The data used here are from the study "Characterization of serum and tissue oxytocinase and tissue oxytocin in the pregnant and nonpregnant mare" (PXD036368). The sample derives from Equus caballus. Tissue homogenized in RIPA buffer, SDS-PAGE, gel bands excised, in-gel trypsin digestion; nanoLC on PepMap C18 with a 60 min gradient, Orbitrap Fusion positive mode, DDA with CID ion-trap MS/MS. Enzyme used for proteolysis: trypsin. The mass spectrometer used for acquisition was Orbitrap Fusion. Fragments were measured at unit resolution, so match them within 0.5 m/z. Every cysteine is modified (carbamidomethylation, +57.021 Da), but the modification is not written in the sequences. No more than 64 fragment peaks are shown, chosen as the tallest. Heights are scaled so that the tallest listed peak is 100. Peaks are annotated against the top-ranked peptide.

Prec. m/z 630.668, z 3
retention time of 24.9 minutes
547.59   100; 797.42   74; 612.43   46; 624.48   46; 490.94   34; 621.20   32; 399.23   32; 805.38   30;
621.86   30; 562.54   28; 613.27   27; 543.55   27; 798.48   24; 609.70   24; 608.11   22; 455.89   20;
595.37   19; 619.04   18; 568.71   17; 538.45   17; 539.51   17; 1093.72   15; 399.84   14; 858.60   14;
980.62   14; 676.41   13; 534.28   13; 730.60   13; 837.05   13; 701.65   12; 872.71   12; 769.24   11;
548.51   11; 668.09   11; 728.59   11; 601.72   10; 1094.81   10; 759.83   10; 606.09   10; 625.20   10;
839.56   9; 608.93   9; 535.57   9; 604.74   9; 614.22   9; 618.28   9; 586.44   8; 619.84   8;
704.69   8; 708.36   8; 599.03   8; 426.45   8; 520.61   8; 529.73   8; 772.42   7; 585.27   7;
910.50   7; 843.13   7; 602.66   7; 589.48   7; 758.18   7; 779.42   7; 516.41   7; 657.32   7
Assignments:
* 797.42 = y6
* 399.23 = y6^2
* 910.50 = y7
* 455.89 = y7^2
* 612.43 = y10^2
* 839.56 = y14^2
* 426.45 = b8^2
* 980.62 = b9
* 490.94 = b9^2
* 1093.72 = b10
* 547.59 = b10^2
* 858.60 = b15^2
* 779.42 = y6-H2O
* 538.45 = b10-H2O^2
* 798.48 = y6 isotope
* 1094.81 = b10 isotope
Candidate peptides:
#1 VLSRPNALELPSM[Oxidation]YQR (99%)
Modified residues: oxidation on M13; Chemical formula: C82H136N24O25S; Calculated mass: 1888.9829 Da; Matched intensity: 39%; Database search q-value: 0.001; Neutral mass: 1888.982 Da; Order taken from the database: V1-L2, S3-N6, A7-L8, P11-Q15